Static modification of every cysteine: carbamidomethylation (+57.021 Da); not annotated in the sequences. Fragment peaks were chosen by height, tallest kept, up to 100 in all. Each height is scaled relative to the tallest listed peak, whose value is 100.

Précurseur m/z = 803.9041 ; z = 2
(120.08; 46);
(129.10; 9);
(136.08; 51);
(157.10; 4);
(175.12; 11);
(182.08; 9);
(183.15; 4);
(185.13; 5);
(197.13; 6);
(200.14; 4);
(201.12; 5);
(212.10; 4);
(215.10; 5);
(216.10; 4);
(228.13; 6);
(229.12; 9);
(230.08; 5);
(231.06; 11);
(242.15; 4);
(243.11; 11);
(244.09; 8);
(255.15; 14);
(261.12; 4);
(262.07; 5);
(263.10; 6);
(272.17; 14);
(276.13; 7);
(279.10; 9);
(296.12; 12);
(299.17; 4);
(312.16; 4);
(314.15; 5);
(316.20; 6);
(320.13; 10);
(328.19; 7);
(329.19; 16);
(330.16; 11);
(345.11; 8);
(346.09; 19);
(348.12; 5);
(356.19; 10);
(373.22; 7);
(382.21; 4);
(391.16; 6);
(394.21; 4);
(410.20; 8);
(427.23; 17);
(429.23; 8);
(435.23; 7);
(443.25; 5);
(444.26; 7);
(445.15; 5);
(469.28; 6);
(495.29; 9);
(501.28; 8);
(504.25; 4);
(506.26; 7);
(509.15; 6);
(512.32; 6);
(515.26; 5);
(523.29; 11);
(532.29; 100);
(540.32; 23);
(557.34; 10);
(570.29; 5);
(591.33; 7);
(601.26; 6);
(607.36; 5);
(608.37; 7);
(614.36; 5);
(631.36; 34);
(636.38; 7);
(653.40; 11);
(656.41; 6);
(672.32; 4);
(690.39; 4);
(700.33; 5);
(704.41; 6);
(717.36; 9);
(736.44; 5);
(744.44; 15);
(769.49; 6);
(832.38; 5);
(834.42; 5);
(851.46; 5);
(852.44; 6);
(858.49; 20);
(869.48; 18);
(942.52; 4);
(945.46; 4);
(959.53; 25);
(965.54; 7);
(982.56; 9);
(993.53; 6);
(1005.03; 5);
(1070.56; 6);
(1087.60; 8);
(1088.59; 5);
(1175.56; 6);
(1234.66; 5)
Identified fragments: 136.08 -> imm(Y); 540.32 -> b5; 869.48 -> b8; 427.23 -> b4; 296.12 -> y2; 523.29 -> b5-NH3; 330.16 -> internal LTD; 653.40 -> b6; 356.19 -> internal NQL; 182.08 -> y1; 982.56 -> b9; 279.10 -> y2-NH3; 345.11 -> internal DDN; 429.23 -> internal TDLV; 410.20 -> b4-NH3; 328.19 -> internal DLV; 965.54 -> b9-NH3; 636.38 -> b6-NH3; 852.44 -> b8-NH3; 469.28 -> internal NQLL; 512.32 -> a5; 509.15 -> y4-NH3; 314.15 -> internal ANQ; 185.13 -> b2; 851.46 -> b8-H2O; 443.25 -> internal LLTD; 736.44 -> b7-H2O; 299.17 -> b3; 312.16 -> internal LTD-H2O
Call: LANQLLTDLVDDNY (0.99)
PTMs: none
Formula: C70H111N17O26
Share of listed intensity explained: 30%
Measured neutral mass: 1605.794 Da
Cleavage: one end was not made by the enzyme

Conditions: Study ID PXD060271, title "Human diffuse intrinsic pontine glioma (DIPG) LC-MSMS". Sample organism: Homo sapiens. Recorded for this sample: material: cells; extract: anti-Flag immunoprecipitation. Proteins were proteolysed with trypsin. The peptide ions were fragmented by HCD; the mass spectrometer was Q Exactive HF.